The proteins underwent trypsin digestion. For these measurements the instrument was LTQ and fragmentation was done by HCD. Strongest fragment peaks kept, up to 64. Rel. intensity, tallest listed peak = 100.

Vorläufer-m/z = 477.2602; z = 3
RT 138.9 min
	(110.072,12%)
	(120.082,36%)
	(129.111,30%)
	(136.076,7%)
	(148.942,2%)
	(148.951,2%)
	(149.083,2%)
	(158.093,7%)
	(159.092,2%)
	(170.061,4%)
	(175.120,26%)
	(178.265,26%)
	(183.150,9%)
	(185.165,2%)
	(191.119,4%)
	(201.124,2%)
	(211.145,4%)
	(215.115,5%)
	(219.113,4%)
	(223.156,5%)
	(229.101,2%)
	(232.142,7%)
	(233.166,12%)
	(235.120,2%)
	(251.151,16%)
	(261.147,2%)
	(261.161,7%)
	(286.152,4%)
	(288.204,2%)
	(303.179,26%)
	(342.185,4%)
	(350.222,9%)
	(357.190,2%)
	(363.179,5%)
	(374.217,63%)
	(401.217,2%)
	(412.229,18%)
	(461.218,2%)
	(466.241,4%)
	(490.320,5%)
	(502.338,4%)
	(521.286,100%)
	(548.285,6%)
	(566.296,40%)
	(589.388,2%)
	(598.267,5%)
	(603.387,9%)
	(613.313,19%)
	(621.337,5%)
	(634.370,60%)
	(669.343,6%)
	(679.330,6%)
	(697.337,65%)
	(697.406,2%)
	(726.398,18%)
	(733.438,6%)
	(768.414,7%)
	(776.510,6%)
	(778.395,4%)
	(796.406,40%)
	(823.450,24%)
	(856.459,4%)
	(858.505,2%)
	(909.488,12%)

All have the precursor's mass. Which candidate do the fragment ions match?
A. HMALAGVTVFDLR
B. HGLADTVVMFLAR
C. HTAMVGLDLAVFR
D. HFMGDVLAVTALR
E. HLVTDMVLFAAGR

E. The number of matched b and y ions is 2 for A, 1 for B, 1 for C, 2 for D and 14 for E.

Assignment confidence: confident, 99%
Ions assigned:
175.120	y1
232.142	y2
303.179	y3
374.217	y4
521.286	y5
261.147	y5^2+
634.370	y6
733.438	y7
251.151	b2
350.222	b3
566.296	b5
697.337	b6
796.406	b7
909.488	b8
158.093	y1-NH3
215.115	y2-NH3
286.152	y3-NH3
357.190	y4-NH3
548.285	b5-H2O
679.330	b6-H2O
778.395	b7-H2O
223.156	a2
669.343	a6
768.414	a7
191.119	int FA-CO
201.124	int VT
219.113	int FA
233.166	int LF-CO
261.161	int LF
110.072	imm H
120.082	imm F